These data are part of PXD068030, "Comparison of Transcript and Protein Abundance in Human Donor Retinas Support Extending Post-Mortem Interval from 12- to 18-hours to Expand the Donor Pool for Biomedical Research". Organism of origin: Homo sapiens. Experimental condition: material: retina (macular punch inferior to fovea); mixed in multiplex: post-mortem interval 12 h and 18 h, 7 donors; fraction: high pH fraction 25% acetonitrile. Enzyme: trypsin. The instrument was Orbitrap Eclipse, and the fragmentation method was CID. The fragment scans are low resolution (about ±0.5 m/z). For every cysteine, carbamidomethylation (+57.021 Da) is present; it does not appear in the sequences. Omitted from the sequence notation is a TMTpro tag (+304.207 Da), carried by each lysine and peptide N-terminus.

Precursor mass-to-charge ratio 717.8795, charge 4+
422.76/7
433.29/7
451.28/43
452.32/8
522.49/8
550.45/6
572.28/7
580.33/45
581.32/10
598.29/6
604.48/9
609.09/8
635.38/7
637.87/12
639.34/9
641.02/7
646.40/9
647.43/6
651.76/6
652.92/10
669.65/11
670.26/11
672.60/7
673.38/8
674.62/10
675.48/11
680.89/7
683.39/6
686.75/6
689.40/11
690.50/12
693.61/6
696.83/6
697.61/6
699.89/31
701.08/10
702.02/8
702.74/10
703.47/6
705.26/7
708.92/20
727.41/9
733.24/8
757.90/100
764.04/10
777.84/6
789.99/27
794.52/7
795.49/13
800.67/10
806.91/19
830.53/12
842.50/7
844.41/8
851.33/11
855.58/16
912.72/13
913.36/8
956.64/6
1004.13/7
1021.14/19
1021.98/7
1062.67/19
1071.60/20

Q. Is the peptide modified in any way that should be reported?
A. None to report.

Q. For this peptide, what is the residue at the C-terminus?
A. Lysine, symbol K.

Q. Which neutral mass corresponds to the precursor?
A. 2867.489 Da, the result of (m/z minus 1.00728) times 4.

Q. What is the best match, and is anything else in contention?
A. TTTHVPPELGQIMDSETFEK - 99%

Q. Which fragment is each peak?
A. 451.28 (y1 +K); 727.41 (y3 +FE); 851.33 (y12^2+); 844.41 (b5); 422.76 (b5^2+); 641.02 (b9^2+); 669.65 (b10^2+ +G); 789.99 (b12^2+ +QI); 855.58 (b13^2+ +M); 956.64 (b15^2+ +DS); 1021.14 (b16^2+ +E); 1071.60 (b17^2+ +T); 433.29 (y1-18); 580.33 (y2 or a3); 1062.67 (y16^2+ or b17-18^2+); 452.32 (y1 M+1)

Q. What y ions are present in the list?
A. y1, y3 and y12.

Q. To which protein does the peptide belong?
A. CAAX prenyl protease 1 homolog (ZMPSTE24, O75844), residues 47 to 66.

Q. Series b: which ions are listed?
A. b5, b9, b10, b12, b13, b15, b16 and b17.